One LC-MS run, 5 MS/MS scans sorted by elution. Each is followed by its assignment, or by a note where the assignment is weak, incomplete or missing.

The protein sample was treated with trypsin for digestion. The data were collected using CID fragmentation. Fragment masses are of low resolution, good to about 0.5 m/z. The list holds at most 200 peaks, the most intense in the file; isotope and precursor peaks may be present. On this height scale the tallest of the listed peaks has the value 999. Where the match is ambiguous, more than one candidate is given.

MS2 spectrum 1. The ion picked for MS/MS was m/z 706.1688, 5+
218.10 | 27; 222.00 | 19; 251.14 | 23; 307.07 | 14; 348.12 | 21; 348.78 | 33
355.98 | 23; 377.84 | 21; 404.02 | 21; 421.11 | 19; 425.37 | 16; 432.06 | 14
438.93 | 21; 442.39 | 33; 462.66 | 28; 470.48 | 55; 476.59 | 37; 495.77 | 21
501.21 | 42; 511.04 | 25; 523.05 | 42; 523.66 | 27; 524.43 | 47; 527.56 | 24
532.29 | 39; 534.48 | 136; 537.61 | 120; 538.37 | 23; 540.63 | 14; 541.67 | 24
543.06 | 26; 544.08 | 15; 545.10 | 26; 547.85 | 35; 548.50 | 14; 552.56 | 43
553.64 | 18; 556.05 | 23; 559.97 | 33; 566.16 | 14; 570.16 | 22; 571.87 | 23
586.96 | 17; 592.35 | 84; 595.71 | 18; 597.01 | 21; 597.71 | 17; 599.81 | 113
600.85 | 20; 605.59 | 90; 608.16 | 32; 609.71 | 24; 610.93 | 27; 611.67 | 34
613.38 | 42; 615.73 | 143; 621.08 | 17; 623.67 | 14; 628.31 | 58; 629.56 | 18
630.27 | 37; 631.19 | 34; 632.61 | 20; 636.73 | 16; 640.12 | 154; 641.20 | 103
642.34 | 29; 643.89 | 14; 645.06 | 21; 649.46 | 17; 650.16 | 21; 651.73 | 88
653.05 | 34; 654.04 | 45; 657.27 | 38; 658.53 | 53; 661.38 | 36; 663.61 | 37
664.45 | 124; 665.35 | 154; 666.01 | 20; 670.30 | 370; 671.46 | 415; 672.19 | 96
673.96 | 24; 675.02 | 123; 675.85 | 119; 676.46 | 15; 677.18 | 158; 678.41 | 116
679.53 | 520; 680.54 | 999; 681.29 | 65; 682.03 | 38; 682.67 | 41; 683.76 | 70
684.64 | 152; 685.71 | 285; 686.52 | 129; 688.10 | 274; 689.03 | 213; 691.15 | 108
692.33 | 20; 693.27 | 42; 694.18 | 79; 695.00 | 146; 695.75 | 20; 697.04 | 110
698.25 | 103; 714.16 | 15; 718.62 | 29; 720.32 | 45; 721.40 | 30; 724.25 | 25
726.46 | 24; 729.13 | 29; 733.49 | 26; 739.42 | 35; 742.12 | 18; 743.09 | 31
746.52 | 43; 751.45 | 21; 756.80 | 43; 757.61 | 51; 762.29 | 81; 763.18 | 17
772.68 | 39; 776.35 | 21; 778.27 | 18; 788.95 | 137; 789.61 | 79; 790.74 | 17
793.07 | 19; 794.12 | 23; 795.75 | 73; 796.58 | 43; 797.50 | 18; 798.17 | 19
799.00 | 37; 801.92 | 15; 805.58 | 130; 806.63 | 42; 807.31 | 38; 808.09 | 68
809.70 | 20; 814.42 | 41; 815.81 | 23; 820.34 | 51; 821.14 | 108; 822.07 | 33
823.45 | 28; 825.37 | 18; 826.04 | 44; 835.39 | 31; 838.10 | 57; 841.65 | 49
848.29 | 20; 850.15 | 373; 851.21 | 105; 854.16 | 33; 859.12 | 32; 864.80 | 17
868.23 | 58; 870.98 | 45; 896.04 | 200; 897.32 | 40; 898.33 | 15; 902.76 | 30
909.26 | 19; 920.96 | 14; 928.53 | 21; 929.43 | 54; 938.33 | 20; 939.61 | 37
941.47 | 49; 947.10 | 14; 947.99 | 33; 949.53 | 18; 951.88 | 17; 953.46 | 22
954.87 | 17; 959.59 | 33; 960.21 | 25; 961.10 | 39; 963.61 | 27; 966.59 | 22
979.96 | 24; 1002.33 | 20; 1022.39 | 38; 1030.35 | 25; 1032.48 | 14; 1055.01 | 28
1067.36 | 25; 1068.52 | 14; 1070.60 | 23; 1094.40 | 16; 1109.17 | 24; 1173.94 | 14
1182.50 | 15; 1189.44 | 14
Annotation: no ion series assigned
ID: not identified

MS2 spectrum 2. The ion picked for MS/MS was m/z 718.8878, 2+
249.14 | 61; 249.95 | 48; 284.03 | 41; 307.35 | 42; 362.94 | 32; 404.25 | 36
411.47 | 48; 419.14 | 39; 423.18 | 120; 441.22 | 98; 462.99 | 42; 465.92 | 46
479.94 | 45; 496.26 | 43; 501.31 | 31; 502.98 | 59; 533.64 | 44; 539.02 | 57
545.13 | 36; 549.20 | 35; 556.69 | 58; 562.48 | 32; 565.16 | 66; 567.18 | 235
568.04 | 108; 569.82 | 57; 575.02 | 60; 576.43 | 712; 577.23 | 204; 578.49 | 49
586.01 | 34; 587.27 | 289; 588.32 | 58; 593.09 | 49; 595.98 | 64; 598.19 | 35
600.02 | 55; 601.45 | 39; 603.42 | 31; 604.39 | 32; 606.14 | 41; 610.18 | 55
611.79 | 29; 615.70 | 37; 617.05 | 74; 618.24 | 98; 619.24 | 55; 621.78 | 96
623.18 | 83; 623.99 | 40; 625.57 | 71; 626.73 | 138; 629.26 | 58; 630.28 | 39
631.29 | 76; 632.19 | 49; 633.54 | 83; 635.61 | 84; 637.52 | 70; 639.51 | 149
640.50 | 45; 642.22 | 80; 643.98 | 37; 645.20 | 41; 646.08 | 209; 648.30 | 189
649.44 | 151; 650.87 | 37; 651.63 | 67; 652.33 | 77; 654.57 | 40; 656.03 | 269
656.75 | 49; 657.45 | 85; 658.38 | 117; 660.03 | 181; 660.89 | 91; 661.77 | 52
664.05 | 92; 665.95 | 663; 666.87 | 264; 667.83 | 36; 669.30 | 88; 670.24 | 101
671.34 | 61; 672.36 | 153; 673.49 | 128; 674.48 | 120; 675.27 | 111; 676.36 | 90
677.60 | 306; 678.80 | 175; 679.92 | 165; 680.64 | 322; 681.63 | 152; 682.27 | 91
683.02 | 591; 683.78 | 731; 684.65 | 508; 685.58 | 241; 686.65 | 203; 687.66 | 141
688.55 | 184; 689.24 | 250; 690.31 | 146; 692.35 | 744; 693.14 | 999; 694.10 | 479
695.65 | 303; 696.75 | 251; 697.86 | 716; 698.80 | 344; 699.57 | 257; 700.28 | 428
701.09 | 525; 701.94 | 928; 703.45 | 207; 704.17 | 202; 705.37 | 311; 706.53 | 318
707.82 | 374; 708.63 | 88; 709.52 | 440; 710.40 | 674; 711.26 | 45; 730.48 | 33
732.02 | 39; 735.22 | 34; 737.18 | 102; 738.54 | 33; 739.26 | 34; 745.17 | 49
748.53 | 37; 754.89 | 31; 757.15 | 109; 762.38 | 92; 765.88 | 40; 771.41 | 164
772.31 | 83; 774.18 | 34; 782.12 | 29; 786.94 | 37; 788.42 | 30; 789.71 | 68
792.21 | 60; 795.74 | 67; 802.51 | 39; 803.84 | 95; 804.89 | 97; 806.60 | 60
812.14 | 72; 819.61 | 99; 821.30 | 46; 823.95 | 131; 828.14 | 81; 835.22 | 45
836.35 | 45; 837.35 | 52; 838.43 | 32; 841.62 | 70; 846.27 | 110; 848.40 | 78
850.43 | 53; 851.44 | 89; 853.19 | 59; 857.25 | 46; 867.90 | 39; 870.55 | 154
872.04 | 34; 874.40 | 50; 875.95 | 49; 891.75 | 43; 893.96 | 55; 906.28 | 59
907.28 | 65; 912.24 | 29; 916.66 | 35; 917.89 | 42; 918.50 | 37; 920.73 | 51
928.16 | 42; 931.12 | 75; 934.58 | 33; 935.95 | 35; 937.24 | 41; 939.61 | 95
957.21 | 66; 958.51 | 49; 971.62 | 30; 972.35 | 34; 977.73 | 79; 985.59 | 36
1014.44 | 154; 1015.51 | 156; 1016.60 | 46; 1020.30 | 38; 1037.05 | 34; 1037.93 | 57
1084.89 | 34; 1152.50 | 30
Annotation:
m/z 419.14: y3+ +IMR
m/z 587.27: y5+ +PA
m/z 700.28: y6+ +L
m/z 771.41: y7+ +A
m/z 870.55: y8+ +V
m/z 1014.44: y10+ +GS
m/z 576.43: y11++ +H
m/z 669.30: y12++ +E(cam)
m/z 423.18: b3+ +VE(cam)H
m/z 567.18: b5+ +GS
m/z 737.18: b7+ +VA
m/z 850.43: b8+ +L
m/z 549.20: b5-H2O+
m/z 648.30: b6-H2O+
m/z 709.52: precursor-H2O++
m/z 568.04: b5+ M+1
m/z 588.32: y5+ M+1
m/z 772.31: y7+ M+1
ID: VE(cam)HGSVALPAIMR, tentative, 45%; or (cam)-VEHGSVALPAIMR, speculative, 15%
The site of the modification is ambiguous.

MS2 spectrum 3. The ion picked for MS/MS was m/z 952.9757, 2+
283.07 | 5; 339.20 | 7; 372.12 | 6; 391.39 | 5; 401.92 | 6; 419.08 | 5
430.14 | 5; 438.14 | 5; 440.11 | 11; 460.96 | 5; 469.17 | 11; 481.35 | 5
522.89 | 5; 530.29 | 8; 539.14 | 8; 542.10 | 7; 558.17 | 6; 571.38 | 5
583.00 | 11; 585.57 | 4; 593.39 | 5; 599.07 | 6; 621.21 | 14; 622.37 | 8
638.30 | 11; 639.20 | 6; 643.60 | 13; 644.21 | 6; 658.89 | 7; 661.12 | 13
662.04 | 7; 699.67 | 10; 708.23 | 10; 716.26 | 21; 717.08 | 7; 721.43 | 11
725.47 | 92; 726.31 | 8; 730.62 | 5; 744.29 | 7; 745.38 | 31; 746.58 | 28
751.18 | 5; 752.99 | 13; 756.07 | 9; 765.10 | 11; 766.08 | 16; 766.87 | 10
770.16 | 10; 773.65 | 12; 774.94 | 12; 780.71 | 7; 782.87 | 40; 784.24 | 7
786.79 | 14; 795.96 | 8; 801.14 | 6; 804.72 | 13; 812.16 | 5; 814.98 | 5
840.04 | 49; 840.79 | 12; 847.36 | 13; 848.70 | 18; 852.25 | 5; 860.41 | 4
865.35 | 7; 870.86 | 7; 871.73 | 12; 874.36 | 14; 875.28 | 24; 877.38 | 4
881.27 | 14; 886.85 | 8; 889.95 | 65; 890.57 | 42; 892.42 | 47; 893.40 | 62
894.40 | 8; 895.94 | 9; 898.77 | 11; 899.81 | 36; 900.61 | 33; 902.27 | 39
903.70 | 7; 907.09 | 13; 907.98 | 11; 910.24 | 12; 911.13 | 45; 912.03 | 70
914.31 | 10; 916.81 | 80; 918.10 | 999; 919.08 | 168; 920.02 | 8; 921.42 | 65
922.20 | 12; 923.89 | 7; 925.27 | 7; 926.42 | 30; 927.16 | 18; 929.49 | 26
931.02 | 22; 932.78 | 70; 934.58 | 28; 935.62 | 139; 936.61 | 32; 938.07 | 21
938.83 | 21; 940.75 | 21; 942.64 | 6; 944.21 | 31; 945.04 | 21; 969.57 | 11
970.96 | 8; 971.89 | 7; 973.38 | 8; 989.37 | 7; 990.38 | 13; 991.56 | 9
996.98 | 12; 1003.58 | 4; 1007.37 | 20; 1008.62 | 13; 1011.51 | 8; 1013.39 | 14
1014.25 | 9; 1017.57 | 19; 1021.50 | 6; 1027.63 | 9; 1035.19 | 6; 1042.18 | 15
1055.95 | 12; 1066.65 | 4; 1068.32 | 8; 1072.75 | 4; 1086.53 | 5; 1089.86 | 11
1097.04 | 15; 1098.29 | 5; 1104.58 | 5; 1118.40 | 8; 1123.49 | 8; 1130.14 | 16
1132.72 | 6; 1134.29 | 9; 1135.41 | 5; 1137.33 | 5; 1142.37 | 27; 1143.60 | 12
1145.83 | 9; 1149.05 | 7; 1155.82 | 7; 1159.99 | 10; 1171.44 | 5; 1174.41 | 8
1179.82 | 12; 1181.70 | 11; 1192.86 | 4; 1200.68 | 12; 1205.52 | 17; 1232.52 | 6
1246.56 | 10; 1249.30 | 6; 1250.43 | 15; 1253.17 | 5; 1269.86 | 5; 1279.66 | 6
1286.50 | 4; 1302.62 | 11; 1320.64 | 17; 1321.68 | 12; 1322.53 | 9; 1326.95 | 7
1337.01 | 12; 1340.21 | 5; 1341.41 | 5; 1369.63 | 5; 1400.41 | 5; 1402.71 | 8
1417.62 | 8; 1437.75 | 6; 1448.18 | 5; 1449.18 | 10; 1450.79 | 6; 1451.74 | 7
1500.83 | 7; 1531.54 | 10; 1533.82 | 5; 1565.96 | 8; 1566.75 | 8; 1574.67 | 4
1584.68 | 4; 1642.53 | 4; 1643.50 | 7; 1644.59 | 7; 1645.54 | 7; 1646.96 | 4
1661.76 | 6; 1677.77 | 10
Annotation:
m/z 745.38: y6+
m/z 892.42: y7+ +F
m/z 1007.37: y8+ +D
m/z 725.47: y12++
m/z 782.87: y13++ +D
m/z 1142.37: b10-H2O+
m/z 944.21: precursor-H2O++
ID: (cam)-GLIDEANQDFTNRINK, speculative, 35%

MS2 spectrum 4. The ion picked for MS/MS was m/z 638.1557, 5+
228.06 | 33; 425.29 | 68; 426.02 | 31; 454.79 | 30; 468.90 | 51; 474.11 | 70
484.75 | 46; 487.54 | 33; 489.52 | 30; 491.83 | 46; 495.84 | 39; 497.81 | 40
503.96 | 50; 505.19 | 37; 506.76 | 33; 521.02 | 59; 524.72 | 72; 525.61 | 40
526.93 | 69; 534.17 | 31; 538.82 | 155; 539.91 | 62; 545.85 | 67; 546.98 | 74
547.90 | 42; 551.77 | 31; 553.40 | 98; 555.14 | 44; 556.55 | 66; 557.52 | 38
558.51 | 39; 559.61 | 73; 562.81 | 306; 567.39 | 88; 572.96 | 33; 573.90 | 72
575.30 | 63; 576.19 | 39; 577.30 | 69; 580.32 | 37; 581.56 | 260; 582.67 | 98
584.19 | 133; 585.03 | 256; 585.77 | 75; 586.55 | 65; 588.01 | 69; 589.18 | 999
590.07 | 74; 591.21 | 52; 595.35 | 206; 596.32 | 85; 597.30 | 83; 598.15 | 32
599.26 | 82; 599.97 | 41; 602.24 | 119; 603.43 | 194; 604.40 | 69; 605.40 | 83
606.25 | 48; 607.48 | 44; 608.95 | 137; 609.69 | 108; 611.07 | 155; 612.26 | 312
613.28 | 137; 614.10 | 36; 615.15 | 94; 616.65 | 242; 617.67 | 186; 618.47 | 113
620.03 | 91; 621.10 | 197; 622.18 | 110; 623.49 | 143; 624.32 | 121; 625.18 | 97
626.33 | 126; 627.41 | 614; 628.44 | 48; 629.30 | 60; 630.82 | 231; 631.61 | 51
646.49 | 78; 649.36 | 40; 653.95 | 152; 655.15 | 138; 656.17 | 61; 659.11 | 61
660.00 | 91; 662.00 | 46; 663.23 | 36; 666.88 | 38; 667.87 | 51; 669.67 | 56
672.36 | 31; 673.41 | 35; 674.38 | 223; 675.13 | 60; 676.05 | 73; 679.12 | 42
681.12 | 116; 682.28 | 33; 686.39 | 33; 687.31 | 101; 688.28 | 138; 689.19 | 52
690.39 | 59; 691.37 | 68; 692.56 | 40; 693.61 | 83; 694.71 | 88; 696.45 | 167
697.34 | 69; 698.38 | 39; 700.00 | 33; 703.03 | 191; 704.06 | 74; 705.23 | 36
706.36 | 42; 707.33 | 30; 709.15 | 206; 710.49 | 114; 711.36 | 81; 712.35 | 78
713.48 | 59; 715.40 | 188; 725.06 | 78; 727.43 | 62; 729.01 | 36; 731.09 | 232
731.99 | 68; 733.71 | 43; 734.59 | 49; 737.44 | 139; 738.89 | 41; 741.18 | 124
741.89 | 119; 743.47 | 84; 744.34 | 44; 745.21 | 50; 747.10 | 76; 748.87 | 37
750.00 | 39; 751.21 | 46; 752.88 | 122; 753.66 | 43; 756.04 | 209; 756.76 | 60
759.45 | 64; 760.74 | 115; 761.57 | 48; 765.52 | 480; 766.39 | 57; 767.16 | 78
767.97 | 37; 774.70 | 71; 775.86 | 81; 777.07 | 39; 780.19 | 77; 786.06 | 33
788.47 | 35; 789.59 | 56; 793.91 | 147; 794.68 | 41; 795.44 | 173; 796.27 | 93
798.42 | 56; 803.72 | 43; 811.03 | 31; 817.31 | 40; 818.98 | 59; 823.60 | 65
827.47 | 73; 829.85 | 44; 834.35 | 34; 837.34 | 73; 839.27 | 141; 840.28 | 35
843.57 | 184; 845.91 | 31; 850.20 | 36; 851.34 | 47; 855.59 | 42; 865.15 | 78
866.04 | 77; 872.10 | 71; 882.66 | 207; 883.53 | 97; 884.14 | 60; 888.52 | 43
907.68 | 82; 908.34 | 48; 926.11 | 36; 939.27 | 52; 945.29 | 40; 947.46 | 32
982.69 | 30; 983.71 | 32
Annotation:
m/z 839.27: y15++
m/z 882.66: y16++ +S
m/z 589.18: y16+++
m/z 612.26: b12++
ID: GASIAHC(cam)PNSNLSLSSGLLNVLEVLKHKVK isolated at M+1, fair, 75%

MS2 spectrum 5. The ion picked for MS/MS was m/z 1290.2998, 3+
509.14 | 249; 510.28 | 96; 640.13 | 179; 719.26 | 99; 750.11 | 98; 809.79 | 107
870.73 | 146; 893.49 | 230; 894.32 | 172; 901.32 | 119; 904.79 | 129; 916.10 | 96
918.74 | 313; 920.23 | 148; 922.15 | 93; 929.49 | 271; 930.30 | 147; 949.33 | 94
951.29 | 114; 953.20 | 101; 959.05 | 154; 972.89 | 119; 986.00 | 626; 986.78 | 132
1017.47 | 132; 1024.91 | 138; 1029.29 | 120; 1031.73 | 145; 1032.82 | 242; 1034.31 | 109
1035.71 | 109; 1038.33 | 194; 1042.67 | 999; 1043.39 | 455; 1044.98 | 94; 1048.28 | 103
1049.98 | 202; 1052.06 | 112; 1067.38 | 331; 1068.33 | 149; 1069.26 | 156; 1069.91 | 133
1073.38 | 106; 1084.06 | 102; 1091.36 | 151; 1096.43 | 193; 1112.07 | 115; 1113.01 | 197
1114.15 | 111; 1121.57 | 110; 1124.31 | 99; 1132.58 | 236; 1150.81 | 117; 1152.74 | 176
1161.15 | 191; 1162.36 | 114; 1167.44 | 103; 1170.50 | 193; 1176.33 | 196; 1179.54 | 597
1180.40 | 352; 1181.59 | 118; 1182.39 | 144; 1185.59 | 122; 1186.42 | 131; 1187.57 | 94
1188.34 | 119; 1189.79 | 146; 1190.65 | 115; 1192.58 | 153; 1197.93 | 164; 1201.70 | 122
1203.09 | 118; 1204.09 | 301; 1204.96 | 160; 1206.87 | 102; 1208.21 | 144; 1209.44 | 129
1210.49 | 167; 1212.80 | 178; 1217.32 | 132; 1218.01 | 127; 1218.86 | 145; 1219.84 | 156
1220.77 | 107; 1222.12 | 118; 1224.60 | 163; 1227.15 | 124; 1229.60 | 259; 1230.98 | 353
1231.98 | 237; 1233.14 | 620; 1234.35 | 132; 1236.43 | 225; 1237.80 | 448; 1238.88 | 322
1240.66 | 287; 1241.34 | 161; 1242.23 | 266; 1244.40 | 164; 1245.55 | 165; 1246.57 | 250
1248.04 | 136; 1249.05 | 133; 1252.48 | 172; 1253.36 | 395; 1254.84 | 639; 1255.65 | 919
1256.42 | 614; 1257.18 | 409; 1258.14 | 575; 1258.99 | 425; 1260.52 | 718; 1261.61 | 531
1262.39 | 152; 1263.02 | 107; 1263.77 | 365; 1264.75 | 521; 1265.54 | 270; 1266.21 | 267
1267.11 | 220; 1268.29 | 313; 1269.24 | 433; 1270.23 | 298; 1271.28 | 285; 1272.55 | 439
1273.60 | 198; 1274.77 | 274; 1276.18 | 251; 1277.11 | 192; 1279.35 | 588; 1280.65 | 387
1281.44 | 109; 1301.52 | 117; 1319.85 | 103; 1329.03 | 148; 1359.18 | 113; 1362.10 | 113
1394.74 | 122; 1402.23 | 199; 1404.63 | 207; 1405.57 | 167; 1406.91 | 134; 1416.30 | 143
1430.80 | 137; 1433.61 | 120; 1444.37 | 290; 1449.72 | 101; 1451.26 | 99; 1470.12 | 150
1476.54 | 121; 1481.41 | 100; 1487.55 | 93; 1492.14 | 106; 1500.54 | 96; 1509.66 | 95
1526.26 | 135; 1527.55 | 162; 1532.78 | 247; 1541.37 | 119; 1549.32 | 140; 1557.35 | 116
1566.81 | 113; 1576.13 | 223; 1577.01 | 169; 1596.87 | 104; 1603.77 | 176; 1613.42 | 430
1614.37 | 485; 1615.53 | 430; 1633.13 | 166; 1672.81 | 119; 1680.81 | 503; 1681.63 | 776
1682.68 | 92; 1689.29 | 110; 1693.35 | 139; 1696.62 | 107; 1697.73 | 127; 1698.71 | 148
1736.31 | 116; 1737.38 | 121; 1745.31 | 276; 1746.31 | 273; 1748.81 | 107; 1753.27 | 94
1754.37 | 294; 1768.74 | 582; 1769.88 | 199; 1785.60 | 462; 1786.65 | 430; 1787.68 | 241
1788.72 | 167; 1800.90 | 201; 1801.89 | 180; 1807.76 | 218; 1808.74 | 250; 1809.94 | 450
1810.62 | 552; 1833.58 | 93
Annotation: no ion series assigned
ID: not identified